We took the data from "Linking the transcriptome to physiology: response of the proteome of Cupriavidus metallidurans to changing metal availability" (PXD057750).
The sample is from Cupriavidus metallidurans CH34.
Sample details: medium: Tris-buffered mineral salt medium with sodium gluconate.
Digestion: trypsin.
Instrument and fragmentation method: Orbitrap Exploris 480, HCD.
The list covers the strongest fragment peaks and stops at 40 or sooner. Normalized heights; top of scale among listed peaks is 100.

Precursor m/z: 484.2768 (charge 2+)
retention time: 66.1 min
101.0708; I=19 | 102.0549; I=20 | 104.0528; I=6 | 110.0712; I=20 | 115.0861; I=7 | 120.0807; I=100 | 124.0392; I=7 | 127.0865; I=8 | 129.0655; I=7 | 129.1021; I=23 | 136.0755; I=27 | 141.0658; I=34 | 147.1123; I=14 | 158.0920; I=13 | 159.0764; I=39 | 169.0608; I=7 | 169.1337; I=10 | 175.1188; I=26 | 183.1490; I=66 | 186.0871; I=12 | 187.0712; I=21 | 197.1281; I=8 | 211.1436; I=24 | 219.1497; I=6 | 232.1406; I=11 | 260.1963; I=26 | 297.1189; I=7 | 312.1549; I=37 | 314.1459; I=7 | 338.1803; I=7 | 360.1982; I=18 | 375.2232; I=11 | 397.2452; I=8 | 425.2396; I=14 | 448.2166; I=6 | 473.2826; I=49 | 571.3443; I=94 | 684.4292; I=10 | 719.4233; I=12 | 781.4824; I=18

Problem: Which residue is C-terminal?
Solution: K, lysine.

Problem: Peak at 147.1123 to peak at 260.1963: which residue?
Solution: The residue matching the gap of 113.0840 is leucine or isoleucine (L/I), residue mass 113.0841.

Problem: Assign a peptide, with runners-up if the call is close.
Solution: {"GEPLPVDLK": "almost certain"}

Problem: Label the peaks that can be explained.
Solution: 147.1123: y1, 260.1963: y2, 375.2232: y3, 571.3443: y5, 684.4292: y6, 781.4824: y7, 187.0712: b2, 129.1021: y1-H2O, 169.0608: b2-H2O, 159.0764: a2, 312.1549: internal PVD, 425.2396: internal LPVD, 102.0549: imm E

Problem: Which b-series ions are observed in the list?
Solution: b2.

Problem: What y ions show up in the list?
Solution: y1, y2, y3, y5, y6 and y7.

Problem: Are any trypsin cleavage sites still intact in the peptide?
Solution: None.

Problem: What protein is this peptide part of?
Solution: Hydro-lyases, Fe-S type, tartrate/fumarate subfamily, beta region (fumB, Q1LBZ6), residues 48 to 56.